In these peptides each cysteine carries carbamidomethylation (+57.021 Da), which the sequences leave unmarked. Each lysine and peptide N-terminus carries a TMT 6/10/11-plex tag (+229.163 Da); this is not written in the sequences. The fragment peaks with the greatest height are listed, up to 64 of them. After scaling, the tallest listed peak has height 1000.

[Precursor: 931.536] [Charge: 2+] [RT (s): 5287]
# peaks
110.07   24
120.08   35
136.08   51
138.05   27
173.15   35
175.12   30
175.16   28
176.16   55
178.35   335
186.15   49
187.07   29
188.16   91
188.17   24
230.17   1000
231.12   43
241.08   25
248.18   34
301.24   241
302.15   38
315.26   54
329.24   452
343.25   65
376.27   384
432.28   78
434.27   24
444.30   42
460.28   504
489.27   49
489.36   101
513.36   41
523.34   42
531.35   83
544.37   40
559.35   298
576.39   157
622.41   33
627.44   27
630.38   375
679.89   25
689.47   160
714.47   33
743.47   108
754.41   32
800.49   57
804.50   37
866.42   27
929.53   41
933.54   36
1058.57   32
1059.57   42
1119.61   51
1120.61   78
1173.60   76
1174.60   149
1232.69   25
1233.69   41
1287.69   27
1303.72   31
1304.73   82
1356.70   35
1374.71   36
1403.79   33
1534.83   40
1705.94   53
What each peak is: 376.27 y1 +K, 489.36 y2 +I, 576.39 y3 +S, 689.47 y4 +L, 804.50 y5 +D, 933.54 y6 +E, 1119.61 y8 +GE, 1232.69 y9 +L, 1303.72 y10 +A, 329.24 b1 +V, 460.28 b2 +M, 559.35 b3 +V, 630.38 b4 +A, 743.47 b5 +L, 800.49 b6 +G, 929.53 b7 +E, 1058.57 b8 +E, 1173.60 b9 +D, 301.24 a1, 432.28 a2, 531.35 a3, 187.07 GE internal, 231.12 MV internal, 302.15 MVA internal, 230.17 cleaved tag, 1059.57 b8+i
Candidate: VMVALGEEDLSIK, probability 0.99
Mods: only the fixed ones
Calculated mass: 1861.0636 Da
Matched intensity: 70%
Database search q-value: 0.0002
Source protein: [Pyruvate dehydrogenase (acetyl-transferring)] kinase isozyme 2, mitochondrial (PDK2, Q15119)
Stretches of unproven order: none

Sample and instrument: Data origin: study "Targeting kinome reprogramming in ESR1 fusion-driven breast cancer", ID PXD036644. Species listed for the study: Homo sapiens and Mus musculus. Recorded for this sample: material: patient-derived xenograft tumor; clinical group: ER-positive breast cancer; fraction: 04. Proteins were digested with trypsin. Instrument: LTQ Orbitrap, HCD.